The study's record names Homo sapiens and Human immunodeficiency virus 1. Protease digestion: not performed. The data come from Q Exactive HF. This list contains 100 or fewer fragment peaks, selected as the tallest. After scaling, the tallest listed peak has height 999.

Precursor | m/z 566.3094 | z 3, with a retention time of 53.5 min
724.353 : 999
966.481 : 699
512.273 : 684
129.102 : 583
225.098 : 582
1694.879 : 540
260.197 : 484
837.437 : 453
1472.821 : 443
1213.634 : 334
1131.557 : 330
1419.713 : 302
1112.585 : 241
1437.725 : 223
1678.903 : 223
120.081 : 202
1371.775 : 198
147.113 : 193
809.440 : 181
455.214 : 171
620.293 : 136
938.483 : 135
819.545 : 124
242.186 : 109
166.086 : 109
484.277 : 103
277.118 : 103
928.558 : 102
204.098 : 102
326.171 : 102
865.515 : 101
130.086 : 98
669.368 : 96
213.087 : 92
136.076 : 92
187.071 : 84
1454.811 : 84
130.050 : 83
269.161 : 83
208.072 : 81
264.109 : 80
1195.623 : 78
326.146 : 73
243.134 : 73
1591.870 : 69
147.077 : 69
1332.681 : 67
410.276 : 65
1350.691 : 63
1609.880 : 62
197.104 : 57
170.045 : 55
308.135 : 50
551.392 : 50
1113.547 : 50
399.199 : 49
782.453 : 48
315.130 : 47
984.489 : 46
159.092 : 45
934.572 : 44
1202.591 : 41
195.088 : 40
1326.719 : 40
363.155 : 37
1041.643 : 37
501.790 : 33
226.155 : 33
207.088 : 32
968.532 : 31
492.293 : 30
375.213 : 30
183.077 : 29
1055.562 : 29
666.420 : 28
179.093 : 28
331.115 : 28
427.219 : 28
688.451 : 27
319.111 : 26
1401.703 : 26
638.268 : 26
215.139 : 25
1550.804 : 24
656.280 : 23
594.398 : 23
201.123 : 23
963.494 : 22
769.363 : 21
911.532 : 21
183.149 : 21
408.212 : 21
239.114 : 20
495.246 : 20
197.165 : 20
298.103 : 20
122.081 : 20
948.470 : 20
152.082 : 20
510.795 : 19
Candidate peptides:
1. SHTGSWIGLRNLDLK, probability 99%
Elemental formula: C75H121N23O22
Theoretical neutral mass: 1695.9057 Da
Precursor error: +0.4 ppm
Share of listed intensity explained: 32%
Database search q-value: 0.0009
Protein match: Low affinity immunoglobulin epsilon Fc receptor (FCER2, P06734)
Residues whose order the peaks leave open: G4-W6, G8-D13
Peak assignments: y1-H2O (129.102) | b2 (225.098) | y2 (260.197) | y13 (1472.821) | b13-H2O (1419.713) | b13 (1437.725) | y12 (1371.775) | y1 (147.113) | y2-H2O (242.186) | y8 (928.558) | y1-NH3 (130.086) | y13-H2O (1454.811) | b3 (326.146) | y14-H2O (1591.870) | y14 (1609.880) | a2 (197.104) | b3-H2O (308.135) | immonium W (159.092) | y9 (1041.643) | b2-H2O (207.088) | b6-H2O (638.268) | b14 (1550.804) | b6 (656.280) | b7 (769.363) | y8-NH3 (911.532)
Looks chimeric with: RAFHPDLEF, charge 2, m/z 566.28; its peaks: y1 (166.086) | b3 (375.213) | y3 (408.212) | b4 (512.273) | y5 (620.293) | b6 (724.353) | b7 (837.437) | b8 (966.481)